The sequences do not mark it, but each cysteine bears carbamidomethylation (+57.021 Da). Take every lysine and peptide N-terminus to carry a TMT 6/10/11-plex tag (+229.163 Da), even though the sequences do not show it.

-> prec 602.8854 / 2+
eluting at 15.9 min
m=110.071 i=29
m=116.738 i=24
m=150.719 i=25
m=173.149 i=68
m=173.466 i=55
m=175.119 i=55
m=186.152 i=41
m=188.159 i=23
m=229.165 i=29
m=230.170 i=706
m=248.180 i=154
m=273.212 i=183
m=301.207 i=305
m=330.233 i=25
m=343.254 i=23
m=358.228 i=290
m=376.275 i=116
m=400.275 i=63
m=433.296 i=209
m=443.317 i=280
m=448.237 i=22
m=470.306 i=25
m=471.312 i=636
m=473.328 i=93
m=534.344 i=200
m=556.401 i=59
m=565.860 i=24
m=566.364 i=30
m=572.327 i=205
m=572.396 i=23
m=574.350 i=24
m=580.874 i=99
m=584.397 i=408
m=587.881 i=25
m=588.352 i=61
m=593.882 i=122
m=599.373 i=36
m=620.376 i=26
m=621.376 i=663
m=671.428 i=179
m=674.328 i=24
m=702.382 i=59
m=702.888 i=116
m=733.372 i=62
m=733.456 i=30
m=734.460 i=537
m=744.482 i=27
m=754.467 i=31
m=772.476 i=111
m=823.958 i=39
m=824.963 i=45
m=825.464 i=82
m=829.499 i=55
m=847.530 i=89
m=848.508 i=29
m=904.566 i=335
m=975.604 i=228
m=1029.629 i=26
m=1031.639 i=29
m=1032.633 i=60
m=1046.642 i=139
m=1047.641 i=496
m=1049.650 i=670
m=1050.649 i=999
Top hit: AGIISTGK
Probability correct: 0.99
Not ruled out: none close
Modified residues: only the fixed ones | Elemental formula: C48[13C]8H99N11[15N]2O15 | Error: -2.5 ppm | Bond coverage: 7 of 7 | Protein match: Elongation factor 2 (CTHT_0033570, G0S5T7) | Residues: 43-50 | Protein's organism: Chaetomium thermophilum | Order not shown by the fragments: none
Interpreted peaks:
y1	376.275
y2	433.296
y3	534.344
y4	621.376
y5	734.460
y7	904.566
b1	301.207
b2	358.228
b3	471.312
b4	584.397
b5	671.428
b6	772.476
b7	829.499
b6-H2O	754.467
a1	273.212
a2	330.233
a3	443.317
a4	556.401
a6	744.482
prec-H2O++	593.882
whole tag	230.170

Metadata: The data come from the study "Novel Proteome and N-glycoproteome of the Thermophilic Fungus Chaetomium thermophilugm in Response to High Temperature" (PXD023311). The sample originates from Thermochaetoides thermophila. Recorded for this sample: strain: CGMCC 3.17990; material: mycelium; medium: CCM medium; time: 3 days growth; temperature: 30, 50 and 55 °C mixed in one TMT set; fraction: 4. Proteolysis: trypsin. Fragmentation was carried out by HCD, with Q Exactive Plus as the instrument.